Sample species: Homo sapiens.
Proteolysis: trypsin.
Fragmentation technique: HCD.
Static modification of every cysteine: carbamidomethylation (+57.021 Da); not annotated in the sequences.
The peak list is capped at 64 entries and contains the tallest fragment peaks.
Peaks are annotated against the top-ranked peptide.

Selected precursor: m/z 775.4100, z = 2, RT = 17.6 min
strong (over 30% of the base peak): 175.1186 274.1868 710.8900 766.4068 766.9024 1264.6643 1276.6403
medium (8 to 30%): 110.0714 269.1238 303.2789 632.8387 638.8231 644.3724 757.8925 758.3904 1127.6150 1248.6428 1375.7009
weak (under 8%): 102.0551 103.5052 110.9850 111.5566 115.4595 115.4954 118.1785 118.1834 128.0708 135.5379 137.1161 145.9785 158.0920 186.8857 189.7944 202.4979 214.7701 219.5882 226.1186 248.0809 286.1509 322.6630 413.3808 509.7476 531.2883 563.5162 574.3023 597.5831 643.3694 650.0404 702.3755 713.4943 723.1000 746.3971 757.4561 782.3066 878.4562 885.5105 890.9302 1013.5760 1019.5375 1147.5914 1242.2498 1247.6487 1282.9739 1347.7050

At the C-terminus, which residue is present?
The residue is arginine (R).

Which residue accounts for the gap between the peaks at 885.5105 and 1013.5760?
Observed 128.0655, residue mass 128.0586, matched to glutamine (Q).

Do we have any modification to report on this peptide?
No, none to report.

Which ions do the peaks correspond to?
y1 175.1186; y2 274.1868; y4 531.2883; y5 644.3724; y6 757.4561; y7 885.5105; y8 1013.5760; y9 1127.6150; y10 1264.6643; y10 2+ 632.8387; y11 2+ 710.8900; b2 286.1509; b8 1019.5375; b9 1147.5914; b9 2+ 574.3023; b10 1276.6403; b10 2+ 638.8231; b11 1375.7009; y1-NH3 158.0920; y10-NH3 1247.6487; y11-NH3 2+ 702.3755; b2-NH3 269.1238; a1 102.0551; a10 1248.6428; a11 1347.7050; p-H2O 2+ 766.4068; p-NH3 2+ 766.9024; Imm-H 110.0714

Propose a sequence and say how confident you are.
ERHNQQLIQEVR
Conf.: 99%
Lower-ranked matches: none found